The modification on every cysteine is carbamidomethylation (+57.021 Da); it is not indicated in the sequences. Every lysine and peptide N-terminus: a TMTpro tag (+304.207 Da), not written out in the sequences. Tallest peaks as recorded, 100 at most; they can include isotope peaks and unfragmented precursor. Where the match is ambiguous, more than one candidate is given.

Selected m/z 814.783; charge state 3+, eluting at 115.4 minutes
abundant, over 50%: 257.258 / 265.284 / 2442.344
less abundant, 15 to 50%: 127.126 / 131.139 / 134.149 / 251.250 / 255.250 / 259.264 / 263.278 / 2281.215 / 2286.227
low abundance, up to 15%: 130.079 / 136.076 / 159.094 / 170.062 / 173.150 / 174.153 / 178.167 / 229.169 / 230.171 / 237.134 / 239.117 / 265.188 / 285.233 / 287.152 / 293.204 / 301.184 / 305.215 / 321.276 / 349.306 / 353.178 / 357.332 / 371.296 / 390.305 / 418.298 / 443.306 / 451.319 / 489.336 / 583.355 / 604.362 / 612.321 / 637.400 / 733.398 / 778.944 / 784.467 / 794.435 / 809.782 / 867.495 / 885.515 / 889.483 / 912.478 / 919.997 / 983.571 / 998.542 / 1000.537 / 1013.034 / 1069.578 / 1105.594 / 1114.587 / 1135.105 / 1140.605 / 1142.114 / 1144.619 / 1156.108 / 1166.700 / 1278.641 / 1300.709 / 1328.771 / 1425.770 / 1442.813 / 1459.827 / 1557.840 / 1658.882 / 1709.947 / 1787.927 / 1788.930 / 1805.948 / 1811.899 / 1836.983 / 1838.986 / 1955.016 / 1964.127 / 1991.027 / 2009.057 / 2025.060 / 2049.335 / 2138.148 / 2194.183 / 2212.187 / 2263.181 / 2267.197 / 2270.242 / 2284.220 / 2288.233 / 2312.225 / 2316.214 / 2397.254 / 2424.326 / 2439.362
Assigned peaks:
- 451.319: y(1) +K
- 637.400: y(2) +W
- 784.467: y(3) +F
- 885.515: y(4) +T
- 1000.537: y(5) +D
- 1114.587: y(6) +N
- 1709.947: y(8) +KY
- 1838.986: y(9) +E
- 919.997: y(9)^2
- 2025.060: y(11) +AD
- 1013.034: y(11)^2
- 418.298: b(1) +I
- 489.336: b(2) +A
- 604.362: b(3) +D
- 733.398: b(4) +E
- 583.355: b(5)^2 +K
- 1328.771: b(6) +Y
- 1442.813: b(7) +N
- 1557.840: b(8) +D
- 1658.882: b(9) +T
- 1805.948: b(10) +F
- 1788.930: b(10)-NH3
- 390.305: a(1)
- 2442.344: precursor
- 136.076: imm Y
- 159.094: imm W
- 305.215: tag ion
- 127.126: tag reporter
- 131.139: tag reporter
- 134.149: tag reporter
First choice: IADEKYNDTFWK (high, 90%)
Formula: C95[13C]21H175N19[15N]6O31; Matched intensity: 39%; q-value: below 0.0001; From protein: Endoplasmin (Hsp90b1, G3HQM6); Protein positions: 475-486; Protein's organism: Cricetulus griseus; Neutral mass: 2441.327 Da; Order not fixed by the main ion series: none

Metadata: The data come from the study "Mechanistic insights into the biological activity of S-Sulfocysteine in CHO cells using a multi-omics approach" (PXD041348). The sample under study is from Cricetulus griseus. The sample: run type: fraction series; strain: CHO-K1 GS; material: cells; extract: tryptic peptides, high pH reversed-phase fraction; fraction: fraction 3. Protease for the digest: trypsin. Recorded on timsTOF Pro.